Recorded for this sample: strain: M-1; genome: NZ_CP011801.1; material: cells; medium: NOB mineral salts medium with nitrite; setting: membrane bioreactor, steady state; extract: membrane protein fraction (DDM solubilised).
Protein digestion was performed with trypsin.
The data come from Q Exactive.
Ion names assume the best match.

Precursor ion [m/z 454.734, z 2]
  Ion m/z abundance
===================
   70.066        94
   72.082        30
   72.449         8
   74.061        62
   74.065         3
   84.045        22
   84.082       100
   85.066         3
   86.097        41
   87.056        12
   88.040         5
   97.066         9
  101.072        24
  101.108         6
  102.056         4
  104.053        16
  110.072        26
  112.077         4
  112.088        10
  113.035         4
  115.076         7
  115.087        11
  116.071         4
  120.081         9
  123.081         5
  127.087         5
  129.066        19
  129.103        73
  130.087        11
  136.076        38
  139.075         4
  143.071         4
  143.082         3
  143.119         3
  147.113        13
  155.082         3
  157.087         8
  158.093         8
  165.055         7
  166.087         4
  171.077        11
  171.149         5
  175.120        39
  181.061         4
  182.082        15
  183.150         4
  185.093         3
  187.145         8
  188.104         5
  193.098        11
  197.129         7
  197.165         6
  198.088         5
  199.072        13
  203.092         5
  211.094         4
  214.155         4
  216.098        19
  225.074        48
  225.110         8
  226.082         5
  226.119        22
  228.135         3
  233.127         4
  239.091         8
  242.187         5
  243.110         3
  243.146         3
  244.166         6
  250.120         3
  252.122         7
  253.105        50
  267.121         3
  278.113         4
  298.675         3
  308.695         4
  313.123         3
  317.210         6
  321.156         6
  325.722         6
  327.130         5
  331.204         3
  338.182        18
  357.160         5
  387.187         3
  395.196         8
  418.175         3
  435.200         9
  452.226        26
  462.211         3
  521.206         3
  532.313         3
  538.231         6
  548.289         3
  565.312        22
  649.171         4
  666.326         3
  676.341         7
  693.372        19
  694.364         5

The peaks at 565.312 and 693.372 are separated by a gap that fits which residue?
gap=128.060; residue=glutamine (Q); residue mass=128.059

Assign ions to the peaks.
74.061 [a1] | 84.045 [imm. Q-NH3] | 86.097 [imm. L/I] | 87.056 [imm. N] | 101.072 [imm. Q] | 112.088 [imm. R-NH3] | 136.076 [imm. Y] | 158.093 [y1-NH3] | 175.120 [y1] | 188.104 [a2] | 198.088 [b2-H2O] | 199.072 [b2-NH3] | 216.098 [b2] | 321.156 [y2-NH3] | 327.130 [b3-NH3] | 338.182 [y2] | 435.200 [y3-NH3] | 452.226 [y3] | 548.289 [y4-NH3] | 565.312 [y4] | 676.341 [y5-NH3] | 693.372 [y5]

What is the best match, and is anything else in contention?
TNQLNYR
Match confidence: 99%